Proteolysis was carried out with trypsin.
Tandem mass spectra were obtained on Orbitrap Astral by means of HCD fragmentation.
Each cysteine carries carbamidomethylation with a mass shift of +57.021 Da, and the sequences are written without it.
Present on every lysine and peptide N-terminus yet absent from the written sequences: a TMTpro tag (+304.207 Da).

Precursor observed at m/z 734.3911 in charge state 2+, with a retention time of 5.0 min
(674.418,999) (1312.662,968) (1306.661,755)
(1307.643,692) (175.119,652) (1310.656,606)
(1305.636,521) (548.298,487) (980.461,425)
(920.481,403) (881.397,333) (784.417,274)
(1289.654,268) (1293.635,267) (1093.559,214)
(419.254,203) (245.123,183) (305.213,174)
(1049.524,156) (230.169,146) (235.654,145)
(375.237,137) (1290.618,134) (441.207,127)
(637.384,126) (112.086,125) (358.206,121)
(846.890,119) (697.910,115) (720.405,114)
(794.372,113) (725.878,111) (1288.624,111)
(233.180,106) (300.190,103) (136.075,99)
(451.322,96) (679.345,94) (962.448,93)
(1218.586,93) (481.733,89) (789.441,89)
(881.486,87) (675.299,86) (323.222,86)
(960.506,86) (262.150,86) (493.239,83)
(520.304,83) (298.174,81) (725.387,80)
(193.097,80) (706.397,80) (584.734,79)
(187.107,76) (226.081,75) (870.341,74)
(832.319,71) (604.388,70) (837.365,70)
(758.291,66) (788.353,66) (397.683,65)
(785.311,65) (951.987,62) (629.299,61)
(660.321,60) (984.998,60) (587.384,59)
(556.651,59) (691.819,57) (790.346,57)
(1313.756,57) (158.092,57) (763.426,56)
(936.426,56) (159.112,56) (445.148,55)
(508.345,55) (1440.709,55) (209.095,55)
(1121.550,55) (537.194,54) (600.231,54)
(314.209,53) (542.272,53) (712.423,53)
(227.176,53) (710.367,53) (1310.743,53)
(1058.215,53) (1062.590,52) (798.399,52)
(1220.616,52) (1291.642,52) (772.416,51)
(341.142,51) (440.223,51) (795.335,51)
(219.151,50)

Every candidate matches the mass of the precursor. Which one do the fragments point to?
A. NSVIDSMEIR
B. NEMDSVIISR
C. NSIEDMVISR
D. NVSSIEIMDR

Candidate B: NEMDSVIISR.

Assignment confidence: confident, 99%
Matched peaks: 674.42 -> y6; 175.12 -> y1; 548.30 -> b2; 980.46 -> b6; 920.48 -> y8; 881.40 -> b5; 1093.56 -> b7; 419.25 -> b1; 245.12 -> y2-NH3; 305.21 -> whole tag; 1049.52 -> y9; 375.24 -> y3; 112.09 -> R-NH3 immonium; 358.21 -> y3-NH3; 794.37 -> b4; 725.88 -> precursor-NH3^2+; 300.19 -> int SVI; 679.35 -> b3; 962.45 -> b6-H2O; 789.44 -> y7; 262.15 -> y2; 520.30 -> a2; 725.39 -> precursor-H2O^2+; 587.38 -> y5; 158.09 -> y1-NH3; 772.42 -> y7-NH3